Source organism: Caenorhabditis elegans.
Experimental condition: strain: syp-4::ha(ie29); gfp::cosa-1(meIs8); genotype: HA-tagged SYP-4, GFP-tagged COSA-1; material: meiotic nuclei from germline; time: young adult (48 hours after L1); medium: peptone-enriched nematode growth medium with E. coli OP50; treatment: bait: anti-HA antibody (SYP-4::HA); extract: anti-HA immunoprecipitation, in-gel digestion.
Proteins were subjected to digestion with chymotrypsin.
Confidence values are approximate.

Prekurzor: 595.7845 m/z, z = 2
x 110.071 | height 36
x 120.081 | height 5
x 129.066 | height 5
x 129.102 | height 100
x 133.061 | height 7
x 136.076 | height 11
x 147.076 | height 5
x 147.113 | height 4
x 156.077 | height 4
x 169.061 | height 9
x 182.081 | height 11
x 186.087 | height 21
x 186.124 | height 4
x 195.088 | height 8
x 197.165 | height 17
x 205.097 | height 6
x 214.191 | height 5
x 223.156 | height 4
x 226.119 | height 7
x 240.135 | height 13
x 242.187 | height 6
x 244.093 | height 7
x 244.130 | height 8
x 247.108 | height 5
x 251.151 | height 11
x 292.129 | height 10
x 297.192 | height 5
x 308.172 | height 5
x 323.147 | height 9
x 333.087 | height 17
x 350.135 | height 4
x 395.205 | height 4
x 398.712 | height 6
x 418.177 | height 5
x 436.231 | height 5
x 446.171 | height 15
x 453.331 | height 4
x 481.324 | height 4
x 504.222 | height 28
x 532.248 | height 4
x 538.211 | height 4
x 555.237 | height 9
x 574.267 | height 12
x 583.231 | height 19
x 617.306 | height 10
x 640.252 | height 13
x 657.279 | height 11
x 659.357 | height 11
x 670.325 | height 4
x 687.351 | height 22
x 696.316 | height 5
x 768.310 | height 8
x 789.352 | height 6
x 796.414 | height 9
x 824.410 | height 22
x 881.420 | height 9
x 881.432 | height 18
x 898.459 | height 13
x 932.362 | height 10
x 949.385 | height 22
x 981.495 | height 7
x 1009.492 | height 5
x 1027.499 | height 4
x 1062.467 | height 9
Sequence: KIC(cam)GDIHGQY
Estimated confidence: high, 90%
Next best: KIC(cam)GDLHGQY (very low, 5%)
Chemical formula: C51H79N15O16S; Error: -0.5 ppm; Explained intensity: 46%; Backbone bonds with an ion: 8 of 9; Measured neutral mass: 1189.554 Da; Residues the ladder does not order: G4-D5
Identified fragments for the leading candidate:
110.071 → imm(H)
136.076 → imm(Y)
182.081 → y1+
214.191 → a2+
242.187 → b2+
292.129 → y2-H2O+
308.172 → internal IHG
323.147 → internal HGQ
333.087 → internal C(cam)GD
350.135 → y3-NH3+
436.231 → internal IHGQ
446.171 → internal IC(cam)GD
504.222 → y4+
574.267 → b5+
617.306 → y5+
659.357 → a6+
670.325 → b6-NH3+
687.351 → b6+
789.352 → y7+
796.414 → a7+
824.410 → b7+
881.432 → b8+
932.362 → y8-NH3+
949.385 → y8+
981.495 → a9+
1009.492 → b9+
1062.467 → y9+